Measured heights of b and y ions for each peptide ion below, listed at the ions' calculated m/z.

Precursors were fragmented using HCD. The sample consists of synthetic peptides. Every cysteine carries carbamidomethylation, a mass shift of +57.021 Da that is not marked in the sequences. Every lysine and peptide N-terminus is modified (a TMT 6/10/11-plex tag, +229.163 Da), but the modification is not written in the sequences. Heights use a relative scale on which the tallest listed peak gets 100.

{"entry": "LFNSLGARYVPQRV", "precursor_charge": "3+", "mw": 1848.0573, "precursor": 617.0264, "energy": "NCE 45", "mz": [118.086,250.153,274.187,343.254,381.219,490.323,499.299,544.824,598.367,604.366,626.356,675.890,691.398,761.430,788.446,804.482,861.503,932.540], "intensity": [6,6,13,89,6,69,100,86,22,92,40,30,91,41,15,21,24,16], "label": ["y(1)","y(4)²⁺","y(2)","b(1)","y(6)²⁺","b(2)","y(4)","b(8)²⁺","y(5)","b(3)","b(9)²⁺","b(10)²⁺","b(4)","y(6)","b(12)²⁺","b(5)","b(6)","b(7)"]}

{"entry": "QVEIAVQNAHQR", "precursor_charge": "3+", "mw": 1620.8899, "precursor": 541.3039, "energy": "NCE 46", "mz": [175.119,220.622,256.140,303.178,358.229,440.236,457.297,511.274,586.340,625.316,699.424,753.375,770.461,852.443,869.529,923.481], "intensity": [14,3,1,10,38,8,35,9,100,14,33,12,21,4,2,3], "label": ["y(1)","y(3)²⁺","y(4)²⁺","y(2)","b(1)","y(3)","b(2)","y(4)","b(3)","y(5)","b(4)","y(6)","b(5)","y(7)","b(6)","y(8)"]}

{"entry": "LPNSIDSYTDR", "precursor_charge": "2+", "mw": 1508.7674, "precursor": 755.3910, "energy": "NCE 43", "mz": [175.119,290.146,343.254,391.194,440.307,554.257,554.350,641.289,641.382,754.466,756.316,869.493,1070.475,1167.528,1335.663], "intensity": [100,8,57,7,2,5,8,74,11,2,7,10,4,27,3], "label": ["y(1)","y(2)","b(1)","y(3)","b(2)","y(4)","b(3)","y(5)","b(4)","b(5)","y(6)","b(6)","y(9)","y(10)","b(10)"]}

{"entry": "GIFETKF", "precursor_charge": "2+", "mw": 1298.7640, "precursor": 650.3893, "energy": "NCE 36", "mz": [166.086,287.192,400.276,523.344,547.344,567.850,624.392,676.387,753.434,777.434,900.503,1013.587], "intensity": [8,63,78,42,42,46,81,100,54,60,93,27], "label": ["y(1)","b(1)","b(2)","y(2)","b(3)","b(6)²⁺","y(3)","b(4)","y(4)","b(5)","y(5)","y(6)"]}

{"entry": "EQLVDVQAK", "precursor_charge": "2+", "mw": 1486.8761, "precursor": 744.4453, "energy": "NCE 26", "mz": [359.213,376.276,447.313,487.271,575.371,600.355,674.440,699.424,789.467,814.451,888.535,913.519,1001.619,1041.578,1112.615,1129.678], "intensity": [30,21,17,18,20,26,94,33,36,100,22,19,12,23,16,24], "label": ["b(1)","y(1)","y(2)","b(2)","y(3)","b(3)","y(4)","b(4)","y(5)","b(5)","y(6)","b(6)","y(7)","b(7)","b(8)","y(8)"]}

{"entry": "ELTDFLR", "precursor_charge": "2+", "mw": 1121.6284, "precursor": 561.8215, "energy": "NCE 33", "mz": [175.119,288.203,359.213,435.271,472.297,550.298,573.345,651.346,688.371,764.430,835.440,948.524], "intensity": [52,3,15,86,8,2,6,5,100,10,31,11], "label": ["y(1)","y(2)","b(1)","y(3)","b(2)","y(4)","b(3)","y(5)","b(4)","y(6)","b(5)","b(6)"]}

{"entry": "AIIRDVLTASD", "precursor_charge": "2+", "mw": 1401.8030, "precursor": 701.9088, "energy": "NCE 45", "mz": [134.045,221.077,292.114,301.207,399.755,414.291,449.290,505.832,527.375,556.355,591.874,635.390,683.477,798.503,876.442,897.572,989.526,1102.610], "intensity": [15,45,1,48,100,76,15,12,45,12,3,3,3,11,1,4,3,3], "label": ["y(1)","y(2)","y(3)","b(1)","b(5)²⁺","b(2)","b(6)²⁺","b(7)²⁺","b(3)","b(8)²⁺","b(9)²⁺","b(10)²⁺","b(4)","b(5)","y(8)","b(6)","y(9)","y(10)"]}

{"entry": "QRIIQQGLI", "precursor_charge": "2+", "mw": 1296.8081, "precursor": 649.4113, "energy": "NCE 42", "mz": [132.102,245.186,358.229,370.753,434.782,498.811,514.330,527.322,583.864,627.414,740.498,868.557,996.615,1053.637], "intensity": [18,13,12,21,44,79,18,100,13,6,16,29,8,29], "label": ["y(1)","y(2)","b(1)","b(4)²⁺","b(5)²⁺","b(6)²⁺","b(2)","b(7)²⁺","b(8)²⁺","b(3)","b(4)","b(5)","b(6)","b(7)"]}

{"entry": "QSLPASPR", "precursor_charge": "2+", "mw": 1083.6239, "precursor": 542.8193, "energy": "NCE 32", "mz": [175.119,272.172,358.229,430.241,445.261,527.294,558.345,640.378,655.398,726.435,727.410,813.467], "intensity": [24,17,39,3,33,50,100,15,6,40,76,80], "label": ["y(1)","y(2)","b(1)","y(4)","b(2)","y(5)","b(3)","y(6)","b(4)","b(5)","y(7)","b(6)"]}